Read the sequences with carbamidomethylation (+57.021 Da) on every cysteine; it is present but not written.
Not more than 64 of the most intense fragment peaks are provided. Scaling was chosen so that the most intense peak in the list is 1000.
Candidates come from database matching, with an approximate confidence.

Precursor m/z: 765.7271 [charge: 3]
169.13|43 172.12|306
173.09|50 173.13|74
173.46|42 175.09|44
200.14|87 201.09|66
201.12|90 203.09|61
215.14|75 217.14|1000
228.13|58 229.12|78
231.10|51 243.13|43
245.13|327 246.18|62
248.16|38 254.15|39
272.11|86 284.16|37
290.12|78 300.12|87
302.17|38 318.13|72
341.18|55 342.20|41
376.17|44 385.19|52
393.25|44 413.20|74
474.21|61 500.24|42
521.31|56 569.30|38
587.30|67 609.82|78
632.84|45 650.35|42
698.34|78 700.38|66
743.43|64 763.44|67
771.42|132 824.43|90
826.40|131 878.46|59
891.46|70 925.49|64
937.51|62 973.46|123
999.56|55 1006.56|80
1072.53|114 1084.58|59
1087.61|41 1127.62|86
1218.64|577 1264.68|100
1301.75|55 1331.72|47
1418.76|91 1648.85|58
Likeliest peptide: MIMASITESIPDKDLEQFVK
How sure: confident
PTMs: none
Formula: C101H167N23O33S2
Monoisotopic mass: 2294.1538 Da
Error: +2.5 ppm
Intensity explained: 62%
Bond coverage: 13 of 19
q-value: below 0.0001
Protein match: Transcriptional regulator, MarR family (HMPREF0397_0330, D5RAU5)
Residues: 113-132
Organism: Fusobacterium nucleatum
Residues the ladder does not order: M1-I2, A4-I6, T7-E8, P11-D12, V19-K20
Fragment annotation:
173.13 internal-SI-CO
175.09 internal-MA-CO
201.12 internal-SI
203.09 internal-MA
215.14 internal-IT
217.14 a2
229.12 internal-DL
231.10 internal-TE
243.13 internal-LE
245.13 b2
246.18 y2
272.11 internal-MAS-H2O
284.16 internal-SIT-H2O
290.12 internal-MAS
300.12 internal-TES-H2O
302.17 internal-SIT
318.13 internal-TES
341.18 internal-PDK
376.17 b3
393.25 y3
413.20 internal-SIPD
521.31 y4
569.30 internal-PDKDL
609.82 y10^2
650.35 y5
698.34 internal-PDKDLE
763.44 y6
878.46 y7
1006.56 y8
1218.64 y10
1331.72 y11
1418.76 y12
1648.85 y14

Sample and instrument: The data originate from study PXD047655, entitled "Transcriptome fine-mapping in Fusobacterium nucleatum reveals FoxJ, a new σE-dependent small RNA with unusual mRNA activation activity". The sample under study is from Fusobacterium nucleatum subsp. nucleatum ATCC 23726. Experimental condition: strain: ATCC 23726; material: cells; genome: NZ_CP028109.1. The sample was digested using trypsin. Fragmentation by HCD; spectra measured on Orbitrap Fusion.